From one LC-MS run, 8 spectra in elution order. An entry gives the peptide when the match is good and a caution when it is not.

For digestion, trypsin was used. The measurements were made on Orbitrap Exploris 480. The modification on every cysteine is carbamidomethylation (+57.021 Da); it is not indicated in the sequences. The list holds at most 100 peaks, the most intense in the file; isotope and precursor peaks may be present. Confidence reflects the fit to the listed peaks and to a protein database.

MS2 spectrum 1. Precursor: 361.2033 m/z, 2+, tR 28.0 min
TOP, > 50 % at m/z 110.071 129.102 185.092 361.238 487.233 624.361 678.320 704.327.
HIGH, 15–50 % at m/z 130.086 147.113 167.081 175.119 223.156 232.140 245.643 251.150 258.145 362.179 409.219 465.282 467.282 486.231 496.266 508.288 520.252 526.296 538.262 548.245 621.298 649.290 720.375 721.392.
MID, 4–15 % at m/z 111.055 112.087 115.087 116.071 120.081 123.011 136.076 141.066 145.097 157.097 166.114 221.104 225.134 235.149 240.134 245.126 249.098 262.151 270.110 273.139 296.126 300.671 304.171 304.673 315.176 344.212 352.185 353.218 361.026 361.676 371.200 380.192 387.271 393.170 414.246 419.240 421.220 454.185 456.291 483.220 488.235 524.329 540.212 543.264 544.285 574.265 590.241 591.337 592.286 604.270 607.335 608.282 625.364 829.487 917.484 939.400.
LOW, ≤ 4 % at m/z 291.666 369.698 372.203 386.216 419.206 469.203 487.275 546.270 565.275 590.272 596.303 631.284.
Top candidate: GVGVFSR
Confidence: 60%
Other possibilities: none
Observed mass: 720.392 Da
Annotation: 112.09 (imm(R-NH3)); 120.08 (imm(F)); 129.10 (a2); 157.10 (b2); 175.12 (y1); 245.13 (y2-NH3); 245.64 (y4-H2O++); 262.15 (y2); 409.22 (y3); 508.29 (y4)

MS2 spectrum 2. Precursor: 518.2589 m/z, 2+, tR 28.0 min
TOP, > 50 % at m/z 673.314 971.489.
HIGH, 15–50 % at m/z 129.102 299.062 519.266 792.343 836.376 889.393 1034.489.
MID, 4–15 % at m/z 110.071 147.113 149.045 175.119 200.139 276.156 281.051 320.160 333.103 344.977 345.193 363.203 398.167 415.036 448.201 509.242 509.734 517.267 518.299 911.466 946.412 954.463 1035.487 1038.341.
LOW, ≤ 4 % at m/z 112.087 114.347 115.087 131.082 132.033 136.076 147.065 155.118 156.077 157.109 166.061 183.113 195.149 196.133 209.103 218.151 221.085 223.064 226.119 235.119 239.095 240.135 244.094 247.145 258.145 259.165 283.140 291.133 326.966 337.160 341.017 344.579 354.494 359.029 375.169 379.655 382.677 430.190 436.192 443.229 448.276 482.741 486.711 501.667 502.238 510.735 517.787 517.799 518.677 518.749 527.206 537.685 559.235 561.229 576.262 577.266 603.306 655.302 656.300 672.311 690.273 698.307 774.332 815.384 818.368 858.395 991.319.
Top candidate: AKYPQGDEK
Confidence: 98%
Other possibilities: none
Elemental formula: C45H70N12O16 | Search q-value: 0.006 | Observed mass: 1034.503 Da | Stretches of unproven order: G6-D7
Annotation: 129.10 (y1-H2O); 136.08 (imm(Y)); 147.11 (y1); 183.11 (b2-NH3); 200.14 (b2); 258.15 (y2-H2O); 276.16 (y2); 283.14 (int. PQG); 337.16 (y6++); 345.19 (b3-H2O); 363.20 (b3); 398.17 (int. PQGD); 430.19 (y4-H2O); 443.23 (b4-NH3); 448.20 (y4); 482.74 (y8++); 527.21 (int. PQGDE); 559.24 (y5-NH3); 576.26 (y5); 577.27 (y5 M+1); 655.30 (y6-H2O); 656.30 (y6-H2O M+1); 673.31 (y6); 818.37 (y7-H2O); 836.38 (y7); 889.39 (b8)

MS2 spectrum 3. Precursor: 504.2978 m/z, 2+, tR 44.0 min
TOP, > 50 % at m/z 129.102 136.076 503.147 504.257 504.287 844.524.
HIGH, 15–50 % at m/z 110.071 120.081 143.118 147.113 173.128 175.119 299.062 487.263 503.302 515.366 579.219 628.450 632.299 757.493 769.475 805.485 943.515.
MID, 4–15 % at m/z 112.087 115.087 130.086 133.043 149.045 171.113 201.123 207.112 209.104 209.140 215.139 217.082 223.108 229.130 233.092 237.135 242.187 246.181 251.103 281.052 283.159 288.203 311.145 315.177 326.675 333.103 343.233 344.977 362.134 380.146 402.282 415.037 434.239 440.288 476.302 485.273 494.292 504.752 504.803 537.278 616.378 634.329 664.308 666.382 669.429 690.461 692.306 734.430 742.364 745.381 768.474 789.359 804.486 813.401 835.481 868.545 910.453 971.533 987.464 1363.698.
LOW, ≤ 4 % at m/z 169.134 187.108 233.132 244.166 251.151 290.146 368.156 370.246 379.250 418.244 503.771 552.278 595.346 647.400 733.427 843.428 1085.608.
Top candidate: YSELIVKR
Confidence: 90%
Other possibilities: none
Elemental formula: C46H78N12O13 | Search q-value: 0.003 | Observed mass: 1006.581 Da | Stretches of unproven order: V6-K7
Annotation: 112.09 (imm(R-NH3)); 136.08 (imm(Y)); 175.12 (y1); 223.11 (a2); 233.09 (b2-H2O); 251.10 (b2); 362.13 (b3-H2O); 370.25 (y6-H2O++); 379.25 (y6++); 380.15 (b3); 402.28 (y3); 515.37 (y4); 628.45 (y5); 757.49 (y6); 844.52 (y7)

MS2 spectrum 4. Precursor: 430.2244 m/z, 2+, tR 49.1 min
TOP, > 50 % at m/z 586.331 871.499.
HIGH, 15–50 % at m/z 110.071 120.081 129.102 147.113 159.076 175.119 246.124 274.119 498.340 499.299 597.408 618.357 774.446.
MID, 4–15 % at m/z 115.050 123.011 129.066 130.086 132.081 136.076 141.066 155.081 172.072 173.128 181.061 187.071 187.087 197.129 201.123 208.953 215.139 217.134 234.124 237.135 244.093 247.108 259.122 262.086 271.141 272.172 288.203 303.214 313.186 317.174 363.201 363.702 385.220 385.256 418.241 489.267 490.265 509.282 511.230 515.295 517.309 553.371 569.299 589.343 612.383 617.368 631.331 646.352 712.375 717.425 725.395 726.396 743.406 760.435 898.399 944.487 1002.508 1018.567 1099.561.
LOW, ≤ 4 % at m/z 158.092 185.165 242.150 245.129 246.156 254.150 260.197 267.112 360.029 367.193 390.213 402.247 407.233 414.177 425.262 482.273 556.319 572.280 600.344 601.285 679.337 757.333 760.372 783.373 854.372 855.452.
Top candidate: SWSPNIR
Confidence: 90%
Other possibilities: none
Elemental formula: C38H58N12O11 | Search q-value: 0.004 | Observed mass: 858.434 Da | Stretches of unproven order: S1-W2
Annotation: 158.09 (y1-NH3); 175.12 (y1); 246.12 (a2); 274.12 (b2); 288.20 (y2); 385.22 (y3-NH3); 402.25 (y3); 482.27 (y4-NH3); 499.30 (y4); 586.33 (y5)
Further peaks fit a co-eluting peptide: VGNFPGVTVDRK [z=3] - 147.11 (y1); 271.14 (b3); 303.21 (y2); 418.24 (y3); 517.31 (y4); 572.28 (b6); 618.36 (y5); 717.43 (y6); 774.45 (y7); 871.50 (y8); 1018.57 (y9)

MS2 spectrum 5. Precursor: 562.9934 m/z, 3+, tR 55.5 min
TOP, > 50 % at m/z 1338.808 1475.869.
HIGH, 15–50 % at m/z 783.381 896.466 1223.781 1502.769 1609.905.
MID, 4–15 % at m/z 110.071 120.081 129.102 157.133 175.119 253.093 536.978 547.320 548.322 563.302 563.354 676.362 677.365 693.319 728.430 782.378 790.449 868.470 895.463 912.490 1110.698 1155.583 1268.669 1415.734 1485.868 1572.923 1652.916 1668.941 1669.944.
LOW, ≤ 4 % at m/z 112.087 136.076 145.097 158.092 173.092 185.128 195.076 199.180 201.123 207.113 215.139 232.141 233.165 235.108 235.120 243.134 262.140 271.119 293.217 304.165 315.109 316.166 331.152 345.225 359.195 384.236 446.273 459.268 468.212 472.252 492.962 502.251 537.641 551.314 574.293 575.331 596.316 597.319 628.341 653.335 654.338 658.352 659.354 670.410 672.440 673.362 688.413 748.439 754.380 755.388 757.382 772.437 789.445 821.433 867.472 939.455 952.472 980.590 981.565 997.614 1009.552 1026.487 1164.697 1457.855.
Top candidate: NPHDIIIRPIITER
Confidence: 95%
Other possibilities: none
Elemental formula: C75H127N23O21 | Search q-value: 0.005 | Observed mass: 1685.958 Da | Stretches of unproven order: I7-R8, P9-T12
Annotation: 110.07 (imm(H)); 112.09 (imm(R-NH3)); 158.09 (y1-NH3); 175.12 (y1); 195.08 (b2-NH3); 215.14 (int. IT); 235.12 (int. PH); 253.09 (int. HD); 304.17 (y2); 331.15 (b3-H2O); 728.43 (y6); 980.59 (y8-NH3); 997.61 (y8); 1110.70 (y9); 1223.78 (y10); 1338.81 (y11); 1457.86 (y12-H2O); 1475.87 (y12); 1572.92 (y13)

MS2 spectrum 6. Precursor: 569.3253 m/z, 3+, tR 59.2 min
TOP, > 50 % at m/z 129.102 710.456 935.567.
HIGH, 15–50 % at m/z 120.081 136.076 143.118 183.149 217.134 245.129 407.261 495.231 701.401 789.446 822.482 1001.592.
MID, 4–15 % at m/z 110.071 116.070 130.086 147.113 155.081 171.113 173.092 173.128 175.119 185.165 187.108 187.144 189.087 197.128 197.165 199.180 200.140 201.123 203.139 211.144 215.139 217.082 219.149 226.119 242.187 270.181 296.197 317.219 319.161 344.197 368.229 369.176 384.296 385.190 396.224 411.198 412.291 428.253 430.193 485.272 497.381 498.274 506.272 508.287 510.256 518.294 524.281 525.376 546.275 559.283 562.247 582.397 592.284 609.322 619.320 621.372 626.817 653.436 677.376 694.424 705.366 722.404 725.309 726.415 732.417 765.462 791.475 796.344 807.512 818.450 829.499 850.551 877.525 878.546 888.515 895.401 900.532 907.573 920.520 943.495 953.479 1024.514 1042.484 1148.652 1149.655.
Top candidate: HATGQPILVGTITIER
Confidence: 90%
Other possibilities: none
Elemental formula: C75H128N22O23 | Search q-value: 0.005 | Observed mass: 1704.954 Da | Stretches of unproven order: H1-Q5, G10-I12, T13-E15
Annotation: 110.07 (imm(H)); 175.12 (y1); 495.23 (b5); 518.29 (y4); 592.28 (b6); 677.38 (a7); 705.37 (b7); 789.45 (y7); 818.45 (b8); 888.52 (y8); 1001.59 (y9)

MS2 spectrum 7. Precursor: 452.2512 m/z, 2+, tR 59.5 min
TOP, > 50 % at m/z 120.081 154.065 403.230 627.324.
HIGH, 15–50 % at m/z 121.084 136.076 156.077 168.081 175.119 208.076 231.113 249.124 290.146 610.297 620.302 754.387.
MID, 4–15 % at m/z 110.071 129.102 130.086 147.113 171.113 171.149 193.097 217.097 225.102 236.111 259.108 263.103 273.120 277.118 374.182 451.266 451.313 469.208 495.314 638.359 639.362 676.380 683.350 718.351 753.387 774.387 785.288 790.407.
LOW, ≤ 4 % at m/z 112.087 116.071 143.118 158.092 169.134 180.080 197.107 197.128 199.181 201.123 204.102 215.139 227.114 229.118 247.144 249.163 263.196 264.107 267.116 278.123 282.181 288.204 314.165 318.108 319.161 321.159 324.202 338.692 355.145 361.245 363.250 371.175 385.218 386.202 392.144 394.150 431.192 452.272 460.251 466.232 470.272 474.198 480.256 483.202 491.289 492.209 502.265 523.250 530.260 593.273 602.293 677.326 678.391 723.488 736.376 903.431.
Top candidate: IGLPGFGDK
Confidence: 95%
Other possibilities: none
Elemental formula: C42H66N10O12 | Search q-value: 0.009 | Observed mass: 902.488 Da | Stretches of unproven order: G7-D8
Annotation: 120.08 (imm(F)); 121.08 (imm(F) M+1); 129.10 (y1-H2O); 130.09 (y1-NH3); 143.12 (a2); 147.11 (y1); 171.11 (b2); 225.10 (y4-NH3++); 319.16 (y3); 466.23 (y4); 523.25 (y5); 602.29 (y6-H2O); 620.30 (y6); 790.41 (y8)

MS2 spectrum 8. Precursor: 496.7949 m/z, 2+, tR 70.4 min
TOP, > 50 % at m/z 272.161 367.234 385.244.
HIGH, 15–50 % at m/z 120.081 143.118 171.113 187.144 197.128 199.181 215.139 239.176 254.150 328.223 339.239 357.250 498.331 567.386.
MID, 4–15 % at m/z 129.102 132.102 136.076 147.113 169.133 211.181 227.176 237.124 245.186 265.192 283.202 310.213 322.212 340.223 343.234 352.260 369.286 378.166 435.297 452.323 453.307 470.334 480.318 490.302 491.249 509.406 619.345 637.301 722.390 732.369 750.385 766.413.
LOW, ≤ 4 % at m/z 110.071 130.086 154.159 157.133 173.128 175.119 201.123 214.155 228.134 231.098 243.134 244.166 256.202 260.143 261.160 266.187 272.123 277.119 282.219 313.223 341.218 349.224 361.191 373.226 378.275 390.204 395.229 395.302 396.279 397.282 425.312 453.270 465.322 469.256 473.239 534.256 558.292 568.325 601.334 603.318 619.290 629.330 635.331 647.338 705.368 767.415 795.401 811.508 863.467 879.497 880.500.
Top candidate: LLFEFPVK
Confidence: 90%
Other possibilities: none
Elemental formula: C51H77N9O11 | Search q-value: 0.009 | Observed mass: 991.575 Da | Stretches of unproven order: P6-V7
Annotation: 120.08 (imm(F)); 129.10 (y1-H2O); 130.09 (y1-NH3); 147.11 (y1); 199.18 (a2); 227.18 (b2); 343.23 (y3); 490.30 (y4); 601.33 (y5-H2O); 619.35 (y5); 766.41 (y6); 767.42 (y6 M+1); 879.50 (y7); 880.50 (y7 M+1)